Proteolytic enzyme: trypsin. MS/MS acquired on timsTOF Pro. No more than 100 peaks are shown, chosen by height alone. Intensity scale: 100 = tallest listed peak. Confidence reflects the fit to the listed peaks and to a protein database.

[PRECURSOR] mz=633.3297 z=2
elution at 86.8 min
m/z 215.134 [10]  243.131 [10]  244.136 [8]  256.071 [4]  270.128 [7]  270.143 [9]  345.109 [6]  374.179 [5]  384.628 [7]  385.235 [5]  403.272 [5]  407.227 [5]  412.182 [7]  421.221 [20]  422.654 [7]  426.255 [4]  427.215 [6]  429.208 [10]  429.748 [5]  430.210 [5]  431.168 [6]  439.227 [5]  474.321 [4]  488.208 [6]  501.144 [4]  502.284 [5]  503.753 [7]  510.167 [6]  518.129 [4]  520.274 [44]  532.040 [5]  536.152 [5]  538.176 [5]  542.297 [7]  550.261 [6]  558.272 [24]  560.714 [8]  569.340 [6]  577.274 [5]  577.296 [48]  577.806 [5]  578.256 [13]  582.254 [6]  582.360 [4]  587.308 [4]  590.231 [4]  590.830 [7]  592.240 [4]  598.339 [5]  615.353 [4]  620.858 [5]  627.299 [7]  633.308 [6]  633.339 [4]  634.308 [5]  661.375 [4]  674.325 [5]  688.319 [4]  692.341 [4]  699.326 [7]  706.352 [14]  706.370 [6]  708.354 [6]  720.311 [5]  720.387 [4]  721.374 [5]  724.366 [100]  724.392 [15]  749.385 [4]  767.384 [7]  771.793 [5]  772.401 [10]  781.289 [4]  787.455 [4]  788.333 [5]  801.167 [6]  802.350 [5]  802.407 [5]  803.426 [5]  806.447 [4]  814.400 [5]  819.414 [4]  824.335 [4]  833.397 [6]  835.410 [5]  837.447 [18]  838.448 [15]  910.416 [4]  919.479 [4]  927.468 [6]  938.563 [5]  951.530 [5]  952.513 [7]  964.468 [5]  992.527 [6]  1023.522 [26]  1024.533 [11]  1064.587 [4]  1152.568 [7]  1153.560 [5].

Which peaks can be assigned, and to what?
y4 520.274; y5 577.296; y6 724.366; y7 837.447; y8 1023.522; y9 1152.568; b2 243.131; b3 429.208; b4 542.297; y6-H2O 706.352; y8-NH3^2+ 503.753; a2 215.134; b3 iso1 430.210; y7 iso1 838.448; y8 iso1 1024.533

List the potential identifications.
LEWLFGPFEK (prob. 99%)

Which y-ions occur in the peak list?
y4, y5, y6, y7, y8 and y9.